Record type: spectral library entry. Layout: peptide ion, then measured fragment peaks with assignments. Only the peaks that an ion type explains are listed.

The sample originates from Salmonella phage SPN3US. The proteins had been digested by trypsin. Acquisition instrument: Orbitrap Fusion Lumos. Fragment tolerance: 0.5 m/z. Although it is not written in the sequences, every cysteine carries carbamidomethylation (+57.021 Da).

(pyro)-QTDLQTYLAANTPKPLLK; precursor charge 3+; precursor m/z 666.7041
129.2 45 y1-H2O
136.2 57 immonium Y
147.2 46 y1
185.3 35 a2
195.2 30 b2-H2O
213.2 32 b2
328.2 41 b3 or y9+++
441.3 45 b4
470.4 54 y4
526.8 53 y10++
583.7 100 y11++
695.5 69 y6
696.5 41 y6 isotope
715.3 44 y13++
910.6 39 y8
981.6 45 y9
982.6 31 y9 isotope
1052.6 48 y10
1053.6 36 y10 isotope
Posterior probability: 0.99